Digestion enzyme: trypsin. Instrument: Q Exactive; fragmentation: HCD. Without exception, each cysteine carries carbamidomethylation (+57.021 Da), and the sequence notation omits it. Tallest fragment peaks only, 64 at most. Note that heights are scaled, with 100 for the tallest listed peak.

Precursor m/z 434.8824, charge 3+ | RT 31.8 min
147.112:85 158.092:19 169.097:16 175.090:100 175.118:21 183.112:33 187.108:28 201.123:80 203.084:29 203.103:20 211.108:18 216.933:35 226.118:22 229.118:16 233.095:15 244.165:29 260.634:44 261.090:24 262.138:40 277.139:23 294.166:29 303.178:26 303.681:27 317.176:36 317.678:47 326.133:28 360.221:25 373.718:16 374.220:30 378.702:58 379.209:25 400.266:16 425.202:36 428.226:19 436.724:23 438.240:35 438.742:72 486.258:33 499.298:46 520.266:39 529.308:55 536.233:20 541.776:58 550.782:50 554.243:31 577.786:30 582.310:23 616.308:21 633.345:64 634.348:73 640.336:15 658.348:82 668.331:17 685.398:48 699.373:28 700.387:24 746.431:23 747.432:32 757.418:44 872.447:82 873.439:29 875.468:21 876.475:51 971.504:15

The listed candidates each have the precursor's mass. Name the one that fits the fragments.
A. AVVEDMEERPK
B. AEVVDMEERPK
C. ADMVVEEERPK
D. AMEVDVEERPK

Answer: D

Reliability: confident
Fragment ions: 147.112 [y1], 244.165 [y2], 400.266 [y3], 529.308 [y4], 658.348 [y5], 757.418 [y6], 379.209 [y6 2+], 872.447 [y7], 436.724 [y7 2+], 971.504 [y8], 486.258 [y8 2+], 550.782 [y9 2+], 616.308 [y10 2+], 203.084 [b2], 640.336 [y5-H2O], 541.776 [y9-H2O 2+], 175.090 [a2]
Likely interfering peptide: HRPELIEYDK (3+), giving 262.138 [y2], 294.166 [b2], 425.202 [y3], 554.243 [y4], 633.345 [b5], 746.431 [b6], 875.468 [b7]